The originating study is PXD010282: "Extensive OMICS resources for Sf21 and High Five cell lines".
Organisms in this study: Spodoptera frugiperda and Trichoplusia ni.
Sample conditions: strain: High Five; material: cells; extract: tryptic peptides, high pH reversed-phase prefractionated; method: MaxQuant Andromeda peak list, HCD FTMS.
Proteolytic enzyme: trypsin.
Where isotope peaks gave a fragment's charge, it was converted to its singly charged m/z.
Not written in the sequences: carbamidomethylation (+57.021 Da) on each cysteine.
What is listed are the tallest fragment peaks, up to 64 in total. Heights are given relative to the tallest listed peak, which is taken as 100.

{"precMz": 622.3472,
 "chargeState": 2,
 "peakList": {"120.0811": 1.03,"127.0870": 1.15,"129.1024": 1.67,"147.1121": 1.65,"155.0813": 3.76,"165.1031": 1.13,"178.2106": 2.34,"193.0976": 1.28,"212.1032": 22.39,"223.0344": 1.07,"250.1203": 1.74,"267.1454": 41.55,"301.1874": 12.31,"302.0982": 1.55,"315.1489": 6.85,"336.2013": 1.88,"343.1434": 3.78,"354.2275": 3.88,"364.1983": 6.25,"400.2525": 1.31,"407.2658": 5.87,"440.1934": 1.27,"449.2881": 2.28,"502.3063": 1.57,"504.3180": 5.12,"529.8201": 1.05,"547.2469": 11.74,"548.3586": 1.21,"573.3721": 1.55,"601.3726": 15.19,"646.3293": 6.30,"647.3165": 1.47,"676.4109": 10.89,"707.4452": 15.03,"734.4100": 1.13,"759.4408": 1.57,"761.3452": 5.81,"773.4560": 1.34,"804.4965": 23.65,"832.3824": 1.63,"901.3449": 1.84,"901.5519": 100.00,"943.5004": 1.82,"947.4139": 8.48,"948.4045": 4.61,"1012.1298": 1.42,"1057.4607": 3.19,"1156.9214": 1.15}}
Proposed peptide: GPGMPPPPIVPGK, 0.99
Mods: none; Mass error: +0.3 ppm; Backbone bonds with an ion: 8 of 12; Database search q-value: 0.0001; Taxon: Trichoplusia ni
Annotated peaks: a2 127.0870 | y1-H2O 129.1024 | y1 147.1121 | b2 155.0813 | b3 212.1032 | y3 301.1874 | a4 315.1489 | b4 343.1434 | y7^2+ 354.2275 | y4 400.2525 | int PPIV 407.2658 | b5 440.1934 | int PPPIV 504.3180 | int PPPPIV 601.3726 | y7 707.4452 | y8 804.4965 | y9 901.5519 | b10 943.5004